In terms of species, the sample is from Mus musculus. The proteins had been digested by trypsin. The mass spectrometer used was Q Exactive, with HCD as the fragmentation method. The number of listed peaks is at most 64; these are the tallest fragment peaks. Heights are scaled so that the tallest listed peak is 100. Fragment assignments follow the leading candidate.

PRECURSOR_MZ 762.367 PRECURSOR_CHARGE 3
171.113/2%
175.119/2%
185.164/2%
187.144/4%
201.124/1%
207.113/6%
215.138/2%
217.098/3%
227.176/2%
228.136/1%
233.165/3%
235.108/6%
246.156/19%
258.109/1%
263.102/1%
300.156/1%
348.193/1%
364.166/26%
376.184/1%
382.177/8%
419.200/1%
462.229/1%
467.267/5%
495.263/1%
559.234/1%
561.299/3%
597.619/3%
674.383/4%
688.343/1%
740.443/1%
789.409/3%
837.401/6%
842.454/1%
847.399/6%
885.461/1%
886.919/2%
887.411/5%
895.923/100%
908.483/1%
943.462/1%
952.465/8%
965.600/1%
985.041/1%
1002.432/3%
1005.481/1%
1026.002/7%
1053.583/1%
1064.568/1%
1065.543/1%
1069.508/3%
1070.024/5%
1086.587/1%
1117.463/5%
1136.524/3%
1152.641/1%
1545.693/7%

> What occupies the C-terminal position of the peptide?
Residue: arginine (R).

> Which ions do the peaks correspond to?
y1 175.119
y2 246.156
y4 462.229
y5 561.299
y6 674.383
y7 789.409
y9 1005.481
y10 1136.524
y16++ 847.399
y17++ 895.923
y18++ 952.465
y19++ 1026.002
y20++ 1069.508
b2 235.108
b3 382.177
b4 495.263
y8-NH3 887.411
y17-H2O++ 886.919
y18-H2O++ 943.462
b2-H2O 217.098
b3-H2O 364.166
b7-H2O 688.343
a2 207.113
a4 467.267
internal VT 201.124
internal SFL 348.193

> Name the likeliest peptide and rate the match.
FSFLPGGARSEMTDDLVTDAR (99%)